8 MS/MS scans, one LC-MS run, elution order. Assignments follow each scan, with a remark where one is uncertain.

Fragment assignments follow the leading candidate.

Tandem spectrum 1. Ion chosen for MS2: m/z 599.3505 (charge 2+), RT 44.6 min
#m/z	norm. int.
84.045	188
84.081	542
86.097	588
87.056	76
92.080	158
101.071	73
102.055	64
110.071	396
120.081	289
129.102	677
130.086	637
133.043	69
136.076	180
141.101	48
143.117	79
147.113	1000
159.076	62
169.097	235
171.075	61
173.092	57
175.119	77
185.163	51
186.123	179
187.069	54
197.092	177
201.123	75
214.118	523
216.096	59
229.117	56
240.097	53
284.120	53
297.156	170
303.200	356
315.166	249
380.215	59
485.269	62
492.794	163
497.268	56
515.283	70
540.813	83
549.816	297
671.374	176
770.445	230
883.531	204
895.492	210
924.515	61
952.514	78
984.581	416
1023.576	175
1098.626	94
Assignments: 147.113 (y1 +K); 303.200 (y3 +GV); 515.283 (y5 +PD); 671.374 (y6 +R); 770.445 (y7 +V); 883.531 (y8 +L); 984.581 (y9 +T); 492.794 (y9 2+); 1098.626 (y10 +N); 549.816 (y10 2+); 214.118 (b2 +VN); 315.166 (b3 +T); 895.492 (b8); 952.514 (b9 +G); 129.102 (y1-H2O); 130.086 (y1-NH3); 497.268 (y5-H2O); 540.813 (y10-H2O 2+); 197.092 (b2-NH3); 297.156 (b3-H2O); 186.123 (a2); 216.096 (int. NT); 84.081 (imm. K-NH3); 86.097 (imm. L/I); 87.056 (imm. N)
Proposed peptide: VNTLVRPDGVK - high
Modifications: none; Formula: C52H92N16O16; Theoretical neutral mass: 1196.6877 Da; Bond coverage: 9 of 10

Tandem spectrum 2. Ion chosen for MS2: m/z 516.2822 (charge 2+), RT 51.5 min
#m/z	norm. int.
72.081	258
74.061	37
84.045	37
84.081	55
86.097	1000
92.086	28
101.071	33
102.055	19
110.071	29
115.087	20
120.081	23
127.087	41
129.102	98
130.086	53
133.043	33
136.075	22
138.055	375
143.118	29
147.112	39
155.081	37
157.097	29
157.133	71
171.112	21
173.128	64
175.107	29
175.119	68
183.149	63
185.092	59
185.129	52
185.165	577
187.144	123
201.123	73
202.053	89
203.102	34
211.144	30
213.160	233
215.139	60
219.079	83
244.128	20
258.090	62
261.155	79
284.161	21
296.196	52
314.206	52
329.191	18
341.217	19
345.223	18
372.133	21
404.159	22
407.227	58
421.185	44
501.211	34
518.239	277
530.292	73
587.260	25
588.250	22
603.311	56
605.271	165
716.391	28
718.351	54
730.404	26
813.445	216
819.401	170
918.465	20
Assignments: 147.112 (y1 +K); 261.155 (y3 +GG); 518.239 (y5 +C[+57.0215]P); 718.351 (y7 +SL); 819.401 (y8 +T); 918.465 (y9 +V); 213.160 (b2 +IV); 314.206 (b3 +T); 129.102 (y1-H2O); 130.086 (y1-NH3); 244.128 (y3-NH3); 501.211 (y5-NH3); 296.196 (b3-H2O); 185.165 (a2); 127.087 (int. PG-CO); 155.081 (int. PG); 173.128 (int. VT-CO); 201.123 (int. VT); 258.090 (int. C[+57.0215]P); 372.133 (int. C[+57.0215]PGG); 72.081 (imm. V); 74.061 (imm. T); 84.081 (imm. K-NH3); 86.097 (imm. L/I); 133.043 (imm. C(cam))
Proposed peptide: IVTSLC[+57.0215]PGGK - low; IVTLSC[+57.0215]PGGK - very low

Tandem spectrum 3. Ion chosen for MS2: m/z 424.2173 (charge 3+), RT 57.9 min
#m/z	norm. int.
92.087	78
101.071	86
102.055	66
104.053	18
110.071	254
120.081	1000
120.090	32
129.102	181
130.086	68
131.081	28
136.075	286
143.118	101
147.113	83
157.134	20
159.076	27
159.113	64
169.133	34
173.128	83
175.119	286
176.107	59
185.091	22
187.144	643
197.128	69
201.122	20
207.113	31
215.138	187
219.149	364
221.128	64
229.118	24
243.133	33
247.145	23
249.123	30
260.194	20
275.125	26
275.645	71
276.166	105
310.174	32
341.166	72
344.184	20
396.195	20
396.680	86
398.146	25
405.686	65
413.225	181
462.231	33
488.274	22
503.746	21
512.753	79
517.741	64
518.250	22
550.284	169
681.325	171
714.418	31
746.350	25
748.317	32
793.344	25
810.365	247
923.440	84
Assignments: 175.119 (y1 +R); 276.166 (y2 +T); 413.225 (y3 +H); 207.113 (y3 2+); 550.284 (y4 +H); 275.645 (y4 2+); 681.325 (y5 +M); 341.166 (y5 2+); 810.365 (y6 +E); 405.686 (y6 2+); 923.440 (y7 +I); 462.231 (y7 2+); 512.753 (y8 2+ +T); 247.145 (b2 +VF); 396.195 (y3-NH3); 793.344 (y6-NH3); 396.680 (y6-H2O 2+); 503.746 (y8-H2O 2+); 219.149 (a2); 187.144 (int. TI-CO); 197.128 (int. TI-H2O); 215.138 (int. TI); 221.128 (int. FT-CO); 243.133 (int. IE); 249.123 (int. FT); 275.125 (int. HH); 398.146 (int. EMH); 102.055 (imm. E); 104.053 (imm. M); 110.071 (imm. H); 120.081 (imm. F)
Proposed peptide: VFTIEMHHTR - high
Modifications: none; Formula: C56H87N17O15S; Theoretical neutral mass: 1269.6288 Da; Bond coverage: 8 of 9

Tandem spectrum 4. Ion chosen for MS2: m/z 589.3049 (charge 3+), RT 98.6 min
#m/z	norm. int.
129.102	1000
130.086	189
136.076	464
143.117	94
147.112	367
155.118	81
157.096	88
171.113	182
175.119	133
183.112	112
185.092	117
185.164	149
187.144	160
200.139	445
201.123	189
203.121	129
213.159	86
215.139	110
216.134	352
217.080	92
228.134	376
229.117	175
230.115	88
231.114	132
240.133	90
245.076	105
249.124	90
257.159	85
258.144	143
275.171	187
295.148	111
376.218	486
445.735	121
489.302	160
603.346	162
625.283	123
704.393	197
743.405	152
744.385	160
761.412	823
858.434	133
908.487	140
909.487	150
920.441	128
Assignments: 147.112 (y1 +K); 275.171 (y2 +Q); 376.218 (y3 +T); 489.302 (y4 +L); 603.346 (y5 +N); 704.393 (y6 +T); 761.412 (y7 +G); 908.487 (y8 +F); 216.134 (b2 +SK); 129.102 (y1-H2O); 130.086 (y1-NH3); 257.159 (y2-H2O); 258.144 (y2-NH3); 743.405 (y7-H2O); 744.385 (y7-NH3); 445.735 (y8-H2O 2+); 157.096 (int. SP-CO); 185.092 (int. SP); 187.144 (int. TL-CO); 200.139 (int. NL-CO); 201.123 (int. LD-CO); 215.139 (int. TL); 217.080 (int. DE-CO); 228.134 (int. NL); 229.117 (int. LD); 230.115 (int. TQ); 245.076 (int. DE); 909.487 (y8 M+1)
Proposed peptide: SKSPTLDEFGTNLTQK - high
Modifications: none; Formula: C76H124N20O28; Theoretical neutral mass: 1764.8894 Da; Bond coverage: 9 of 15

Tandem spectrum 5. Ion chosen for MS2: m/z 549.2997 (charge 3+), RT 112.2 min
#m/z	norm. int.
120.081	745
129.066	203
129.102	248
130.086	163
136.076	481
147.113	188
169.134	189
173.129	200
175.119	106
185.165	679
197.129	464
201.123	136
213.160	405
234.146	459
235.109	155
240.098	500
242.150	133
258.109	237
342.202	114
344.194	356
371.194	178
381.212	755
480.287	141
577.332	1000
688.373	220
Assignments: 147.113 (y1 +K); 234.146 (y2 +S); 381.212 (y3 +F); 480.287 (y4 +V); 577.332 (y5 +P); 213.160 (b2 +VL); 342.202 (b3 +E); 129.102 (y1-H2O); 130.086 (y1-NH3); 688.373 (y6-NH3); 344.194 (y6-H2O 2+); 185.165 (a2); 169.134 (int. PV-CO); 197.129 (int. PV); 235.109 (int. FS); 240.098 (int. EQ-H2O); 242.150 (int. QL); 258.109 (int. EQ); 371.194 (int. LEQ); 120.081 (imm. F)
Proposed peptide: VLEQLTEQQPVFSK - high
Modifications: none; Formula: C74H120N18O24; Theoretical neutral mass: 1644.8723 Da; Bond coverage: 7 of 13

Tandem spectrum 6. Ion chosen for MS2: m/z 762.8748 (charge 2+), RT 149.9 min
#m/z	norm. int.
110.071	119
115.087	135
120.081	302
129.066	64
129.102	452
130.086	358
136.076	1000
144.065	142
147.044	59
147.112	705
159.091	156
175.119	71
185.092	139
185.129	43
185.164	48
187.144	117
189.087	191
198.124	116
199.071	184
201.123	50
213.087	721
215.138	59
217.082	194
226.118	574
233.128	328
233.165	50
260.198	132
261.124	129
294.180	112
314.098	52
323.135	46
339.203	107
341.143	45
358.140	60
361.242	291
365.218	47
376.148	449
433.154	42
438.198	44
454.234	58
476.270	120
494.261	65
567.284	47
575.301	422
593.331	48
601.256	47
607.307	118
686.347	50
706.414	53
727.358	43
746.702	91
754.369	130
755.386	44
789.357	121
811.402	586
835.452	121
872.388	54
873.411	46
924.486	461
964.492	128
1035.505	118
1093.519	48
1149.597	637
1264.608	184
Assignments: 147.112 (y1 +K); 260.198 (y2 +I); 361.242 (y3 +T); 476.270 (y4 +D); 607.307 (y5 +M); 754.369 (y6 +F); 811.402 (y7 +G); 924.486 (y8 +L); 1149.597 (y10 +PQ); 575.301 (y10 2+); 1264.608 (y11 +D); 261.124 (b2 +YP); 376.148 (b3 +D); 601.256 (b5 +PQ); 129.102 (y1-H2O); 130.086 (y1-NH3); 454.234 (y8-NH3 2+); 1035.505 (y9-NH3); 358.140 (b3-H2O); 233.128 (a2); 185.092 (int. PD-CO); 187.144 (int. TI-CO); 189.087 (int. DT-CO); 198.124 (int. PQ-CO); 199.071 (int. DT-H2O); 213.087 (int. PD); 215.138 (int. TI); 217.082 (int. DT); 226.118 (int. PQ); 339.203 (int. PQL); 341.143 (int. DPQ); 438.198 (int. PDPQ); 120.081 (imm. F); 136.076 (imm. Y)
Proposed peptide: YPDPQLGFMDTIK - high
Modifications: none; Formula: C70H105N15O21S; Theoretical neutral mass: 1523.7330 Da; Bond coverage: 10 of 12

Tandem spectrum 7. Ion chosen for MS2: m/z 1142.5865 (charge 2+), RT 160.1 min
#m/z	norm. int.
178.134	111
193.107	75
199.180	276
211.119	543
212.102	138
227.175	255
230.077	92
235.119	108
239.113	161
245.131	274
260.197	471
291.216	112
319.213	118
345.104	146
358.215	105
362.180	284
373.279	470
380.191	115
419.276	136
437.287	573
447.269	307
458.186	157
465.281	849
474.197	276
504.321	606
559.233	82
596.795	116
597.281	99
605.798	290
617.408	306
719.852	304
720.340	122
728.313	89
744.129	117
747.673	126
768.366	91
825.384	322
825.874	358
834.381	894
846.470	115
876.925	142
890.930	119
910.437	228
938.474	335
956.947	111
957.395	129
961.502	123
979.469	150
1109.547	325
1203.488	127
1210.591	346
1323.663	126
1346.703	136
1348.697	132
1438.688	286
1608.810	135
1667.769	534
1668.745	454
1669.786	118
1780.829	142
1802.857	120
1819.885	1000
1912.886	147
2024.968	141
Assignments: 260.197 (y2 +IK); 373.279 (y3 +L); 504.321 (y4 +M); 617.408 (y5 +I); 846.470 (y7 +ND); 961.502 (y8 +D); 1346.703 (y12); 227.175 (b2 +II); 465.281 (b4 +TH); 447.269 (b4-H2O); 596.795 (b11-NH3 2+); 825.384 (b15-NH3 2+); 199.180 (a2); 437.287 (a4); 345.104 (int. DND); 358.215 (int. IML); 458.186 (int. LDND)
Proposed peptide: IITHPNFNGNTLDNDIMLIK as its M+1 isotope - fairly high
Modifications: none; Formula: C101H163N27O31S; Theoretical neutral mass: 2282.1729 Da; Bond coverage: 9 of 19

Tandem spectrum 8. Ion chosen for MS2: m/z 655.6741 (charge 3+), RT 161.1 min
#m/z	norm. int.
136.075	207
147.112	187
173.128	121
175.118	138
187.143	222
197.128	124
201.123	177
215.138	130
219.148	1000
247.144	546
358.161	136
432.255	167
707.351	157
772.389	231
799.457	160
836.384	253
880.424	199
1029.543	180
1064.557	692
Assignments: 147.112 (y1 +K); 197.128 (y3 2+ +FV); 772.389 (y6 +YDT); 707.351 (y12 2+); 432.255 (b7 2+); 136.075 (imm. Y)
Proposed peptide: YFIKTIPSNEYDTFVK - medium

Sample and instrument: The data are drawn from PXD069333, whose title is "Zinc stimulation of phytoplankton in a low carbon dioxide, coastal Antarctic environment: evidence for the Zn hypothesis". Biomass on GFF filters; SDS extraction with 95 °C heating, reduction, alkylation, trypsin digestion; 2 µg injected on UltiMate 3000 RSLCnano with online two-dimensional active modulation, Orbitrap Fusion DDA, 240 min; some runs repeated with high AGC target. Proteins were proteolysed with trypsin. The spectra were recorded on Orbitrap Fusion.